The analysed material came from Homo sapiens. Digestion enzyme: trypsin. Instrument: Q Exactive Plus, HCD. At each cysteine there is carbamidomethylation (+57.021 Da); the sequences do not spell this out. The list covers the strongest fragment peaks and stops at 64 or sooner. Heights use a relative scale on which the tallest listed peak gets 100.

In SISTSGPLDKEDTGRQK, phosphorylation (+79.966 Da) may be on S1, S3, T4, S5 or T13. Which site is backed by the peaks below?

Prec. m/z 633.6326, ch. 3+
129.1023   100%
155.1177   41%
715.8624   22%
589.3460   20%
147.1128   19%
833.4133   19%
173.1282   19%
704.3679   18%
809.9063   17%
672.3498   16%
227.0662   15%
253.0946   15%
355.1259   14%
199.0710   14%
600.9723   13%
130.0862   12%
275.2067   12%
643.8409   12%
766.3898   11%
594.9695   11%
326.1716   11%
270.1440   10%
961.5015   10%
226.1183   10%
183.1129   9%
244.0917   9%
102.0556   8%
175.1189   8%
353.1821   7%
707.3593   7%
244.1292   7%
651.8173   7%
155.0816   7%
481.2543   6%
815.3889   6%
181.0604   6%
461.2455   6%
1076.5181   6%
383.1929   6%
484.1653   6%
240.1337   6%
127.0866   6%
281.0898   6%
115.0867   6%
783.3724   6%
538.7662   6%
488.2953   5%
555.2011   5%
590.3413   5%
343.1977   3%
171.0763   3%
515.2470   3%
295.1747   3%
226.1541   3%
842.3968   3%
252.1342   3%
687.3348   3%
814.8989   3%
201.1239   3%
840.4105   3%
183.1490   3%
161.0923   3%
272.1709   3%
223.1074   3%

S1, not S3, is consistent with b_2 at 281.0898 and y_15 2+ at 809.9063. Supporting ion data: b_2 at 281.0898, y_14 2+ at 766.3898 and y_15 2+ at 809.9063. Fit: S1, not T4. Ion(s) y_13 2+ at 715.8624, y_14 2+ at 766.3898 and y_15 2+ at 809.9063: match for S1, no match for S5. The site of modification is S1; the peptide is S[+79.9663]ISTSGPLDKEDTGRQK.

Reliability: 98%
Marked peaks: 102.06 -> imm. E; 127.09 -> int(GP-CO); 129.10 -> y_1-H2O; 130.09 -> y_1-NH3; 147.11 -> y_1; 155.08 -> int(GP); 173.13 -> int(IS-CO); 183.11 -> b_2-H3PO4; 201.12 -> int(IS); 244.13 -> int(DK); 253.09 -> a_2; 270.14 -> b_3-H3PO4; 281.09 -> b_2; 295.17 -> y_5 2+; 326.17 -> int(PLD); 383.19 -> int(GPLD); 481.25 -> y_8 2+; 488.30 -> y_4; 515.25 -> b_6-H3PO4; 538.77 -> y_9 2+; 589.35 -> y_5; 600.97 -> p-H3PO4 3+; 643.84 -> y_11 2+; 672.35 -> y_12 2+; 687.33 -> y_6-NH3; 704.37 -> y_6; 707.36 -> y_13-NH3 2+; 715.86 -> y_13 2+; 766.39 -> y_14 2+; 809.91 -> y_15 2+; 815.39 -> y_7-H2O; 833.41 -> y_7; 840.41 -> b_9-H3PO4; 961.50 -> y_8; 1076.52 -> y_9